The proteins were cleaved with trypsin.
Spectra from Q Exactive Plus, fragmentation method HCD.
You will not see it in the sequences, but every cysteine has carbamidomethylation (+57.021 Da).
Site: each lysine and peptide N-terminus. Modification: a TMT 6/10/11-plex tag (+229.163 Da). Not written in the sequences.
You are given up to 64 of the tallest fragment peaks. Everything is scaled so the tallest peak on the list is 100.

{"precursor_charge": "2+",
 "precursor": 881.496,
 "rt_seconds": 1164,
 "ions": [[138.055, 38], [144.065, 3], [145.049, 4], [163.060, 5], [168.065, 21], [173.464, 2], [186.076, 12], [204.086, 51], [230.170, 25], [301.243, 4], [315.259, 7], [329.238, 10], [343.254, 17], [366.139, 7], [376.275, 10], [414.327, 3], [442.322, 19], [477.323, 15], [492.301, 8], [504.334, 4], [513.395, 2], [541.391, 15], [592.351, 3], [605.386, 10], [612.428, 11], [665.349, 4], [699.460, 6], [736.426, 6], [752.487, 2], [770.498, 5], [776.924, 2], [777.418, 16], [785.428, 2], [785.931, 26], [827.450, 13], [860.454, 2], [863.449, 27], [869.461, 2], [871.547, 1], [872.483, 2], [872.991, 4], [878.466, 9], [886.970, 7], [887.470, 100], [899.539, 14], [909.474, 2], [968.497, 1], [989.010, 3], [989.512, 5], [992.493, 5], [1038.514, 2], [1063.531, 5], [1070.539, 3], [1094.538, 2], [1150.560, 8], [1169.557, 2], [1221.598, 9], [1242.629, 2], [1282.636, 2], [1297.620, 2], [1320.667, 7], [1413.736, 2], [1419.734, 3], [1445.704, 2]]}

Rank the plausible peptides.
{"LVVASAEPTCQ[+0.9840]K": 0.95}

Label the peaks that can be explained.
tag ion (230.170), a1 (315.259), b1 (343.254), y1 (376.275), a2 (414.327), b2 (442.322), a3 (513.395), b3 (541.391), b4 (612.428), y3 (665.349), b5 (699.460), b6-H2O (752.487), b6 (770.498), y5 (863.449), a7 (871.547), p-H2O++ (872.483), p-H2O++ 13C (872.991), b7 (899.539), y6 (992.493), y7 (1063.531), y8 (1150.560), y9 (1221.598), y10 (1320.667), y11 (1419.734)

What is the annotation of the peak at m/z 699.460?
You are looking at b5 at m/z 699.460, which corresponds to the first 5 residues (LVVAS), charge 1+.

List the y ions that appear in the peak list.
y1, y3, y5, y6, y7, y8, y9, y10 and y11.

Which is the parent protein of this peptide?
Bys1 family protein (CTHT_0027570, G0S763, Chaetomium thermophilum), residues 114 to 125.

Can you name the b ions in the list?
b1, b2, b3, b4, b5, b6 and b7.